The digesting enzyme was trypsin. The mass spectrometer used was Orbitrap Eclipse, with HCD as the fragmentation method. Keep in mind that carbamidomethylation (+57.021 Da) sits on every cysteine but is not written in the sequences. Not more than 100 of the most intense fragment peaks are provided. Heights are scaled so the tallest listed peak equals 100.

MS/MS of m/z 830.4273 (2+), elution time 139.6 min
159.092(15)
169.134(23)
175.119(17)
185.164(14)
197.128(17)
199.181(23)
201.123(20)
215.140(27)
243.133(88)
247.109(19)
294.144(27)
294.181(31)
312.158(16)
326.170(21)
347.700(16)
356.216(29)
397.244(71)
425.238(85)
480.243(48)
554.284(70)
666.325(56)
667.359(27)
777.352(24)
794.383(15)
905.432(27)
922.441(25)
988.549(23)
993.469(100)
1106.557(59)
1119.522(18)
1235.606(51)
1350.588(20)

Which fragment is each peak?
294.181 [y(2) +FK], 480.243 [y(4) +GE], 666.325 [y(5) +W], 794.383 [y(6) +Q], 922.441 [y(7) +Q], 993.469 [y(8) +A], 1106.557 [y(9) +L], 1235.606 [y(10) +E], 312.158 [b(3) +[-17.0265]-QSI], 425.238 [b(4) +I], 554.284 [b(5) +E], 667.359 [b(6) +L], 777.352 [y(6)-NH3], 294.144 [b(3)-H2O], 397.244 [a(4)], 201.123 [internal SI], 215.140 [internal IE-CO], 243.133 [internal IE], 356.216 [internal IIE], 159.092 [imm(W)]

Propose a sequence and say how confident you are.
[-17.0265]-QSIIELAQQWGEFK
Assignment confidence: 90%
Competing matches: n/a

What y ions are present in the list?
y2, y4, y5, y6, y7, y8, y9 and y10.